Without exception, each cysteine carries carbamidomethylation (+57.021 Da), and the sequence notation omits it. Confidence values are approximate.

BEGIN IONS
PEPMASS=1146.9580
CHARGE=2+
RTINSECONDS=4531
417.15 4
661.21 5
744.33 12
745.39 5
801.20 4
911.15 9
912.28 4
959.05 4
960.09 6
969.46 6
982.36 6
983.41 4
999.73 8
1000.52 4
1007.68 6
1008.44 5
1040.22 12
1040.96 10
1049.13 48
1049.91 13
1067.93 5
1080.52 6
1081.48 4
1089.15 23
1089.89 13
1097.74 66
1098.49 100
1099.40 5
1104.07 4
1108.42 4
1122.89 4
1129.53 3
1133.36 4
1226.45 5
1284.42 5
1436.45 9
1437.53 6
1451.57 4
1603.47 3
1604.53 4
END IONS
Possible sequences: {"T[Phospho]PPSNLS[Phospho]PIEDAS[Phospho]PTEELR": "probable, 85%", "T[Phospho]PPS[Phospho]NLSPIEDAS[Phospho]PTEELR": "outside chance, 10%"}
Mods: phosphorylation on T1, phosphorylation on S7 and phosphorylation on S13; Molecular formula: C87H144N23O43P3; Precursor mass error: +0.6 ppm; Share of listed intensity explained: 36%; Bonds covered: 7 of 18; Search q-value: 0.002; Neutral mass: 2291.901 Da
Interpreted peaks under the best match: 417.15 y(3) | 661.21 y(11)-18^2 | 744.33 y(6) | 745.39 y(6) 13C | 911.15 y(7) | 912.28 y(7) 13C | 959.05 y(17)-98^2 | 969.46 b(9)-98 | 982.36 y(8) | 983.41 y(8) 13C | 1097.74 precursor-98^2 | 1226.45 y(10) | 1284.42 b(12)-98 | 1436.45 y(12) | 1437.53 y(12) 13C | 1451.57 b(13)-98 | 1603.47 y(13) | 1604.53 y(13) 13C

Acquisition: The sample material stems from Mus musculus. Recorded for this sample: material: hippocampus; time: 9 months of age; extract: TiO2-enriched phosphopeptides. The digest was prepared with trypsin. Recorded with CID fragmentation (instrument: LTQ Orbitrap Elite). MS2 resolution: low (0.5 m/z tolerance).